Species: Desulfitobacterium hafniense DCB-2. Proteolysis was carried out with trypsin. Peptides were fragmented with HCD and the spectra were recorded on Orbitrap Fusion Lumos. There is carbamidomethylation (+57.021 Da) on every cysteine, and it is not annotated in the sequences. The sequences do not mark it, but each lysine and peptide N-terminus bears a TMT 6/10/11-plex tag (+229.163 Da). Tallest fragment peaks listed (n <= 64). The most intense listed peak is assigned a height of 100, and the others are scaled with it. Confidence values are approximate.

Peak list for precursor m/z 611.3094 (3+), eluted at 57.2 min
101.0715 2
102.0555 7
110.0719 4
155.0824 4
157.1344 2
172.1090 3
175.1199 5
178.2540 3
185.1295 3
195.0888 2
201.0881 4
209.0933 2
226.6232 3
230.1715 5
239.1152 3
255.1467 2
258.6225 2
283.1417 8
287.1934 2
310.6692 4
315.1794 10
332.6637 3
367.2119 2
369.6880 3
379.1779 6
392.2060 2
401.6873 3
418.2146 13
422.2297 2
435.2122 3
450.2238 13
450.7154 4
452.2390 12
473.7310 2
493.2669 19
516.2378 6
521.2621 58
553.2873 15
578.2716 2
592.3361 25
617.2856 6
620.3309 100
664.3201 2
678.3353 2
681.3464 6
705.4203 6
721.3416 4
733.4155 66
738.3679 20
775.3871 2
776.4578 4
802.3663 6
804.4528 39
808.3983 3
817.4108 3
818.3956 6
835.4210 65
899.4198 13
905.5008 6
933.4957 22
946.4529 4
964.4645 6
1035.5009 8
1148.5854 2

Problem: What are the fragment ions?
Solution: 620.3309 (b4); 733.4155 (b5); 835.4210 (y8-64); 521.2621 (b3); 804.4528 (b6); 592.3361 (a4); 933.4957 (b7); 738.3679 (y7-64); 493.2669 (a3); 553.2873 (y5-64); 450.2238 (b2); 899.4198 (y8); 452.2390 (y4-64); 315.1794 (y3-64); 1035.5009 (y10-64); 283.1417 (internal PGQ); 102.0555 (immonium E); 379.1779 (y3); 681.3464 (y6-64); 905.5008 (a7); 802.3663 (y7); 617.2856 (y5); 964.4645 (y9-64); 705.4203 (a5); 516.2378 (y4); 175.1199 (y1); 230.1715 (whole tag); 155.0824 (internal PG); 110.0719 (immonium H); 201.0881 (internal AE); 776.4578 (a6); 401.6873 (y7^2+); 185.1295 (internal LA); 226.6232 (y4-64^2+); 369.6880 (y7-64^2+); 239.1152 (internal TH); 287.1934 (b1); 1148.5854 (y11-64); 195.0888 (internal HG); 157.1344 (internal LA-28); 422.2297 (a2); 258.6225 (y4^2+); 578.2716 (internal PGQTHG); 101.0715 (immonium Q)

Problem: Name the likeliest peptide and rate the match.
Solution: GM[+31.9898]AVLAEPGQTHGM[+15.9949]R, probability 0.90

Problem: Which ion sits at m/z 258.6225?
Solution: Identity of m/z 258.6225: y4^2+ - the last 4 residues (HGMR), charge 2+.

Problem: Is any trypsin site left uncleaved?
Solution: Zero.